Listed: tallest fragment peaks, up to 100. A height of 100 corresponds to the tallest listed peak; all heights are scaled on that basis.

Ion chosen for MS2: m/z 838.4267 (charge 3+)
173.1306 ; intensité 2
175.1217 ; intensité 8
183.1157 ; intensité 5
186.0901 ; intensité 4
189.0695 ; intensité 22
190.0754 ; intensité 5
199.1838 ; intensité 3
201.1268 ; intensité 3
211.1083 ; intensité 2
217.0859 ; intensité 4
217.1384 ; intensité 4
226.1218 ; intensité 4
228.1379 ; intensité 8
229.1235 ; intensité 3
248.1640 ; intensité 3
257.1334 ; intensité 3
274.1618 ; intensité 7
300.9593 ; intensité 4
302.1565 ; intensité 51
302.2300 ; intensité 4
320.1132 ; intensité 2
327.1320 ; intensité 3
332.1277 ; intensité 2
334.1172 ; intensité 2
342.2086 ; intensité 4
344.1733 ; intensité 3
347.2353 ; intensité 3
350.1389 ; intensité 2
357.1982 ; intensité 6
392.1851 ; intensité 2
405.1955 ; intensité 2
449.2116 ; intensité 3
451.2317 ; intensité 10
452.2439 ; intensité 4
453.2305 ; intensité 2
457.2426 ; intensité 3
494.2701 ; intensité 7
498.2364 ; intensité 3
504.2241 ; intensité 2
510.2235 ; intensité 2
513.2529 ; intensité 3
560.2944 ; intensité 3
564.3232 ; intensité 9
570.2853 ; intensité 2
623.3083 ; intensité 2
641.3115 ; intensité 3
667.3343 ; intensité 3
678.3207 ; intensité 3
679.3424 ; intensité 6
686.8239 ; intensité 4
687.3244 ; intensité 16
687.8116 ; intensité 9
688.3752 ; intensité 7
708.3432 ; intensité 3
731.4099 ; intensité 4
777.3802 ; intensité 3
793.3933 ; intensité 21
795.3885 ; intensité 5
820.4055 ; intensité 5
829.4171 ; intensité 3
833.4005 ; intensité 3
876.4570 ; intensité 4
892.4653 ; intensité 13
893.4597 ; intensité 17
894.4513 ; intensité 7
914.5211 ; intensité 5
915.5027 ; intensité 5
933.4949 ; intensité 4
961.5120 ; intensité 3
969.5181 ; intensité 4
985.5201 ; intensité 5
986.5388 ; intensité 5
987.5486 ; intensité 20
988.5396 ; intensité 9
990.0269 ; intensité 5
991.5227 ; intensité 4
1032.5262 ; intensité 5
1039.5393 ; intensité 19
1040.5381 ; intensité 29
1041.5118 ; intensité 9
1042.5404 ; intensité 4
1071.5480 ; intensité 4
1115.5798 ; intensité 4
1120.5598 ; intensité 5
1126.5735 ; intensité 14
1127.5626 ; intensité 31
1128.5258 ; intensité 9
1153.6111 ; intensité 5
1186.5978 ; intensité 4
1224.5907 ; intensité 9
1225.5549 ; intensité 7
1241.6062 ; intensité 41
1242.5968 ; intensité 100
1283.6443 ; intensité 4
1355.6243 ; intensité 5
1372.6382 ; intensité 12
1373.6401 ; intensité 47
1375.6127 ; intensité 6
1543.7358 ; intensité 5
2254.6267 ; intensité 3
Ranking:
* GMEKSLFVFTQEEVQASGLQER	fairly confident, 90%
PTMs: none; Molecular formula: C109H173N29O37S; Theoretical neutral mass: 2512.2268 Da; Cleavages seen: 9 of 21; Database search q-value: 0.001; Source protein: Nucleotide-binding oligomerization domain-containing protein 1 (NOD1, Q9Y239); Location: 470-491; Observed mass: 2512.258 Da; Order not fixed by the main ion series: G1-M2, E3-F7, V14-L19, Q20-E21
Peak annotations:
* 175.1217 = y1
* 189.0695 = b2
* 494.2701 = y9++
* 623.3083 = y11++
* 678.3207 = y12-H2O++
* 687.3244 = y12++
* 793.3933 = b7
* 892.4653 = b8
* 969.5181 = y9-H2O
* 1032.5262 = b19-H2O++
* 1039.5393 = b9
* 1041.5118 = b19++
* 1373.6401 = y12

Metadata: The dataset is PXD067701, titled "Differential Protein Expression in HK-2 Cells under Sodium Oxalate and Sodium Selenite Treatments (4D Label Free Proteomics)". Sample origin: Homo sapiens. Experimental condition: strain: HK-2; material: cells; treatment: sodium oxalate. Protein digestion was performed with trypsin. Acquired on Q Exactive with HCD.